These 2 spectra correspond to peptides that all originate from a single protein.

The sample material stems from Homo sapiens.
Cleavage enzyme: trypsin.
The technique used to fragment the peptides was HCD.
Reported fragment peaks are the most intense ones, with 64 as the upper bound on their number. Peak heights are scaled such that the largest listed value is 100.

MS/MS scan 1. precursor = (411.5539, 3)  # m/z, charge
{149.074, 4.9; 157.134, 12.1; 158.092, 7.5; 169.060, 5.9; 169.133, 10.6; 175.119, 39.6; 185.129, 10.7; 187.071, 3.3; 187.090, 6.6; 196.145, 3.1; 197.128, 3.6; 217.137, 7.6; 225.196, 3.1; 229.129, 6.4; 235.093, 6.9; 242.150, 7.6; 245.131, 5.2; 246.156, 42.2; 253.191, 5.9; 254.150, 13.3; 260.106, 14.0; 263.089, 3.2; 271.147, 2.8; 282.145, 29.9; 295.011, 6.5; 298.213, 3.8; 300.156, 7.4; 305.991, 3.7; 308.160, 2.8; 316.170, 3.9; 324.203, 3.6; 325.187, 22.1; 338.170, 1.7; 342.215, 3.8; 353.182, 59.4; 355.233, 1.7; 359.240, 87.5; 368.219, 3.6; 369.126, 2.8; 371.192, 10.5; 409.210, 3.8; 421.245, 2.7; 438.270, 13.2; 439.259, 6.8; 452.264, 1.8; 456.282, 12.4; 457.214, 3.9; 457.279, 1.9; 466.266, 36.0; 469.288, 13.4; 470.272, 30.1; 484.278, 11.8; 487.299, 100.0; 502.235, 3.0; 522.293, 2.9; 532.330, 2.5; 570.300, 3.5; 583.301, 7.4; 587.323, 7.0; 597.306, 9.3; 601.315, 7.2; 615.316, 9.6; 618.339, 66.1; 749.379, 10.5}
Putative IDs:
1) EGLALMMQLAR [confident]
Explained peaks: 157.134 = internal-LA-CO, 158.092 = y1-NH3, 169.060 = b2-H2O, 175.119 = y1, 185.129 = internal-LA, 187.071 = b2, 217.137 = internal-LM-CO, 229.129 = y2-NH3, 235.093 = internal-MM-CO, 242.150 = internal-QL, 245.131 = internal-LM, 246.156 = y2, 260.106 = internal-MQ, 263.089 = internal-MM, 282.145 = b3-H2O, 298.213 = internal-LAL, 300.156 = b3, 316.170 = internal-ALM, 342.215 = y3-NH3, 353.182 = b4-H2O, 355.233 = internal-GLAL, 359.240 = y3, 371.192 = b4, 456.282 = a5, 466.266 = b5-H2O, 469.288 = y4-H2O, 470.272 = y4-NH3, 484.278 = b5, 487.299 = y4, 587.323 = a6, 597.306 = b6-H2O, 601.315 = y5-NH3, 615.316 = b6, 618.339 = y5, 749.379 = y6

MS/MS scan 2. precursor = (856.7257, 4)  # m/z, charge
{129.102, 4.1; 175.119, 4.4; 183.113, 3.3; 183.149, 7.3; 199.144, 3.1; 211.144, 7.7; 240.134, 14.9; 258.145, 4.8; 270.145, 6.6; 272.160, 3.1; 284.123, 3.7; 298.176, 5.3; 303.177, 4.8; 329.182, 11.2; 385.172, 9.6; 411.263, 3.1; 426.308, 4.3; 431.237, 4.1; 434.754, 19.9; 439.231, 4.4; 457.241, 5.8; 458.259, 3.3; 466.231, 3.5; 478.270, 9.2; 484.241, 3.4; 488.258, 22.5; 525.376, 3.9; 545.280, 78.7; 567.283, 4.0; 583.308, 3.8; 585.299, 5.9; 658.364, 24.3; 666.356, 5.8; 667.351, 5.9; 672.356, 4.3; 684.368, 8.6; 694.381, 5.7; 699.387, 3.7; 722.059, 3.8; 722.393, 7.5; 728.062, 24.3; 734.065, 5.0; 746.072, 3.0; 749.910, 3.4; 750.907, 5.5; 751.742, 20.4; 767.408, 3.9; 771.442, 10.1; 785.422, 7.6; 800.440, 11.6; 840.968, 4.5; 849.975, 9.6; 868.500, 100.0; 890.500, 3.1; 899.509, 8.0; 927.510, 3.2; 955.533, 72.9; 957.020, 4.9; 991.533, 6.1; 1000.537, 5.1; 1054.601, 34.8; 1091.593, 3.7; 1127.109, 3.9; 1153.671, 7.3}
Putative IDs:
1) GTVAQQVTGSSGTVKVVVVDSVTAVVSPLLGGQQR [confident]
Explained peaks: 175.119 = y1, 183.149 = internal-PL-CO, 199.144 = internal-VV, 211.144 = internal-PL, 240.134 = b3-H2O, 258.145 = b3, 272.160 = internal-TVA, 298.176 = internal-SPL, 303.177 = y2, 329.182 = b4, 411.263 = internal-SPLL, 426.308 = internal-VKVV, 431.237 = y3, 434.754 = y8++, 439.231 = b5-H2O, 457.241 = b5, 478.270 = y9++, 488.258 = y4, 545.280 = y5, 567.283 = b6-H2O, 585.299 = b6, 658.364 = y6, 666.356 = b7-H2O, 684.368 = b7, 750.907 = b16++, 767.408 = b8-H2O, 771.442 = y7, 785.422 = b8, 800.440 = b17++, 840.968 = b18-H2O++, 849.975 = b18++, 868.500 = y8, 890.500 = b19-H2O++, 899.509 = b19++, 955.533 = y9, 957.020 = b20++, 991.533 = b21-H2O++, 1000.537 = b21++, 1054.601 = y10, 1091.593 = b23-H2O++, 1127.109 = b24-H2O++, 1153.671 = y11

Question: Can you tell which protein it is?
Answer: DNA repair protein RAD51 homolog 4 (RAD51D, O75771).

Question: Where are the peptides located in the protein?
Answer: GTVAQQVTGSSGTVKVVVVDSVTAVVSPLLGGQQR (187-221), EGLALMMQLAR (222-232).

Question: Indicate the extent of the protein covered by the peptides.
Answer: 46 out of 328 residues (14%).